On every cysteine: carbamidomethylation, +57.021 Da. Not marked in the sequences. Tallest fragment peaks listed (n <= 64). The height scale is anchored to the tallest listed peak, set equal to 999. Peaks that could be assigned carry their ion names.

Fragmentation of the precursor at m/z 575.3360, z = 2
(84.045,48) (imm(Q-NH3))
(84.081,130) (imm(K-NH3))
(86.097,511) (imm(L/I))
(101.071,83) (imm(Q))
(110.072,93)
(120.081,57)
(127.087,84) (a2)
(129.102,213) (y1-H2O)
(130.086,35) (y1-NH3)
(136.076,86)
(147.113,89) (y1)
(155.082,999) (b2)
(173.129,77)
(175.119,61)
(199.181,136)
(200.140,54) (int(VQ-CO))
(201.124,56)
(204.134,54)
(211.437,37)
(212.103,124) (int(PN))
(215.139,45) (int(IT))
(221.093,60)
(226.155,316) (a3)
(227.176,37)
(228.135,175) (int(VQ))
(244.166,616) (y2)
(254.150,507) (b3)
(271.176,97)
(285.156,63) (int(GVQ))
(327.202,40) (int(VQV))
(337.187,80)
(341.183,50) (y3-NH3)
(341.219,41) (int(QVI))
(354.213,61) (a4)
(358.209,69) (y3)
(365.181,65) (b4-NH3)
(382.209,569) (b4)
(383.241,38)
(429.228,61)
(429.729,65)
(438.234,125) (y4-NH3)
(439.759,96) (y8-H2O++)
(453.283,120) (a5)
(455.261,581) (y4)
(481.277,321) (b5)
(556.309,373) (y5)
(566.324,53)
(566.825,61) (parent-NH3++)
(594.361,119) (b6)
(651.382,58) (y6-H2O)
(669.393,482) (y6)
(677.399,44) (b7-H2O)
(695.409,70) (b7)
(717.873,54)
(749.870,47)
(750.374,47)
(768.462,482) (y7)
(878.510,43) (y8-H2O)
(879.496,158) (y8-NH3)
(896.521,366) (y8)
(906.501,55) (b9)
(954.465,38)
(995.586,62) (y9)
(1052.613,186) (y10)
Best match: PGVQVITPNPK [99%]
Explained intensity: 87% | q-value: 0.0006 | Protein's organism: Cupriavidus necator | Observed mass: 1148.657 Da

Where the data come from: Material from Cupriavidus necator H16 was analysed. The enzyme used for digestion was trypsin. The fragmentation method was HCD, and the measurements were made on Q Exactive HF.